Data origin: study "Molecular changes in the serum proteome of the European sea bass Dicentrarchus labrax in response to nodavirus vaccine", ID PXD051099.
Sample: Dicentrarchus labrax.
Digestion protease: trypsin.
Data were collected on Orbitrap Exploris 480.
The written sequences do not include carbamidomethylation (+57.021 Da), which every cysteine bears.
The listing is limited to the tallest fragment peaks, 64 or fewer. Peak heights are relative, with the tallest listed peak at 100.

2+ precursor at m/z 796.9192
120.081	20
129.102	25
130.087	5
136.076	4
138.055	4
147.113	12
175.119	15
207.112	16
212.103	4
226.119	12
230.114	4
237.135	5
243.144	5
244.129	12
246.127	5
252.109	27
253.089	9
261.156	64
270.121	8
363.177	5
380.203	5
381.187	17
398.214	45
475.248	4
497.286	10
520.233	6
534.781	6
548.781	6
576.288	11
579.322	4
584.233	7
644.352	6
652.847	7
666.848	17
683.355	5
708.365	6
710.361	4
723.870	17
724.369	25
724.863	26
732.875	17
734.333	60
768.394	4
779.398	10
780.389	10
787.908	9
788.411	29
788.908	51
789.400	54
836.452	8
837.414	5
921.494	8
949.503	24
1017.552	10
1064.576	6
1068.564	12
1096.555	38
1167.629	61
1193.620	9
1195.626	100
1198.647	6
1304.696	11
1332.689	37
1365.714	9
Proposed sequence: SFGGARPYIFVHNK
Estimated confidence: probable
Calculated mass: 1591.8259 Da | Intensity explained: 66% | Bond coverage: 6 of 13 | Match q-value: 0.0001 | Organism: Dicentrarchus labrax | Precursor neutral mass: 1591.824 Da | Residues whose order the peaks leave open: S1-R6, P7-I9
Peak assignments: {"b11": 1195.626, "y2": 261.156, "a11": 1167.629, "p-NH3++ 13C": 788.908, "y3": 398.214, "b10": 1096.555, "b12": 1332.689, "p-NH3++": 788.411, "HN internal": 252.109, "b13++ 13C": 724.369, "y1-H2O": 129.102, "Imm-F": 120.081, "y3-NH3": 381.187, "b13++": 723.870, "b12++": 666.848, "a2": 207.112, "y2-NH3": 244.129, "y1": 147.113, "a10": 1068.564, "b6": 576.288, "a12": 1304.696, "y4": 497.286, "y8": 1017.552, "p-H2O++": 787.908, "b10++": 548.781, "y5": 644.352, "y3-H2O": 380.203, "VH internal": 237.135, "y2-H2O": 243.144, "y1-NH3": 130.087, "b9++": 475.248, "Imm-Y": 136.076}